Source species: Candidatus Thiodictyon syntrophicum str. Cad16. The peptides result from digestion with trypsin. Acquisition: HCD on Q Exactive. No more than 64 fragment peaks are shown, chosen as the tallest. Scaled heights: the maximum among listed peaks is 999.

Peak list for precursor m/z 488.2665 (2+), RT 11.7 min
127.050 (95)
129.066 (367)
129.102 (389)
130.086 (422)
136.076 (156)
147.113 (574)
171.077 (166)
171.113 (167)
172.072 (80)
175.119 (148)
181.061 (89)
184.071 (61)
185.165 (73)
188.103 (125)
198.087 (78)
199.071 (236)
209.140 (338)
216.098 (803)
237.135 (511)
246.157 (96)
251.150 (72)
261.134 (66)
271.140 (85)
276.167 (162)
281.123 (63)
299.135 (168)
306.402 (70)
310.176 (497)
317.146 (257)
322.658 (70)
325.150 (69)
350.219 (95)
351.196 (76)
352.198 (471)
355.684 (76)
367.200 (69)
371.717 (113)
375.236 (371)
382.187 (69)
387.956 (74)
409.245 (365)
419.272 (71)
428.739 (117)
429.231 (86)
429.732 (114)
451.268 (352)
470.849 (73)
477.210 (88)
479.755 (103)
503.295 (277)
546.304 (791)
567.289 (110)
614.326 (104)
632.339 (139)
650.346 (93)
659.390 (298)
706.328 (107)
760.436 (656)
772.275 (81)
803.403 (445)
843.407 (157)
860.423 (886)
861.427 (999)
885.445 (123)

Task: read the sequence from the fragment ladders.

Precursor m/z 488.2665 at 2+ works out to 974.518 Da neutral mass.

We read the y series from the C-terminus, starting from water plus a proton (19.018):
y1 147.113: +128.095 = K
y2 310.176: +163.063 = Y
y3 409.245: +99.069 = V
y4 546.304: +137.059 = H
y5 659.390: +113.086 = L/I
y6 760.436: +101.046 = T
MH+ - last y ion: 215.09 = possibly N + T, or Q + S

b ladder, read from the N-terminal end, beginning with a proton (1.007):
b2 216.098: +215.091 = possibly N + T, or Q + S
b3 317.146: +101.048 = T
b5 567.289: +250.143 = possibly H + L/I
Gap from the last b ion to MH+ - H2O: 390.23 = a gap of unknown composition

These steps get as far as [215.091]TLHVYK, leaving the gaps open. I and L are not distinguished.

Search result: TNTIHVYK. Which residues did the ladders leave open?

TN accounts for the 215.091 gap (calc. 215.091).
Its calculated mass is 974.519 Da, and the precursor gives 974.518.

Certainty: 99%
Annotation: b2 216.098, y4 546.304, y6 760.436, y1 147.113, int(HV) 237.135, y2 310.176, int(TIH) 352.198, y1-NH3 130.086, y1-H2O 129.102, y3 409.245, int(TIHV) 451.268, int(HV-CO) 209.140, y5 659.390, b3 317.146, b2-NH3 199.071, b3-H2O 299.135, Imm-Y 136.076, a2 188.103, y7-H2O++ 428.739, y6-H2O++ 371.717, b5 567.289, precursor-NH3++ 479.755, int(IHV) 350.219, y7-NH3++ 429.231, b2-H2O 198.087, int(IH) 251.150